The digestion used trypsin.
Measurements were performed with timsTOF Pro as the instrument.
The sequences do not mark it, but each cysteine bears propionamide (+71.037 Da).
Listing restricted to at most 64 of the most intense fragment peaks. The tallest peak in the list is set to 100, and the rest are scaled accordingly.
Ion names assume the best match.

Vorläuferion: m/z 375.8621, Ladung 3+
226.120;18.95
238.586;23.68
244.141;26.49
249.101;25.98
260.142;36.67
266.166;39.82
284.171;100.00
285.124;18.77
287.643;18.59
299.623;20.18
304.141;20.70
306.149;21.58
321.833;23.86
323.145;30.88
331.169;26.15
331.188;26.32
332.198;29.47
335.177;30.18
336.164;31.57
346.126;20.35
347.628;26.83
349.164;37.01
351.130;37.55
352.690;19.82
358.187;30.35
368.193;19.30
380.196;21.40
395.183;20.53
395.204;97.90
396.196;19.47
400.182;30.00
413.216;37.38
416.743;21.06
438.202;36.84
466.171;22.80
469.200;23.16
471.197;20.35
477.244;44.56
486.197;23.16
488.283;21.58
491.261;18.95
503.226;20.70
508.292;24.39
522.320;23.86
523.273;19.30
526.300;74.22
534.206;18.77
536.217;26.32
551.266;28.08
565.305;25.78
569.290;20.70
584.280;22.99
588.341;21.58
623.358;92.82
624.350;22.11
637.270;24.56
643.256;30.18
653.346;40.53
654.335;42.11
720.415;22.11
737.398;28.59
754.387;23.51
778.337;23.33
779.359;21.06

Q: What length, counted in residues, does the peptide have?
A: It has 9 residues.

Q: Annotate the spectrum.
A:
b2	260.142
y2	284.171
int(LEH)	380.196
y3-H2O	395.204
y3-NH3	396.196
y3	413.216
int(PLEH)	477.244
b4-NH3	486.197
b4	503.226
y4-H2O	508.292
y4	526.300
y5	623.358
y6	737.398

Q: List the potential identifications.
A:
#1 MKENPLEHK	almost certain, 99%

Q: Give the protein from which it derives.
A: Rho GTPase-activating protein 26 (ARHGAP26, Q9UNA1), residues 253 to 261.

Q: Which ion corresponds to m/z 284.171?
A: At m/z 284.171: y2, corresponding to the last 2 residues (HK), charge 1+.

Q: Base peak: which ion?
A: The peak at m/z 284.171 is the ion y2, which here means the last 2 residues (HK), charge 1+.

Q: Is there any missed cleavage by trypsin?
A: No cut occurred after K2, so the count is 1.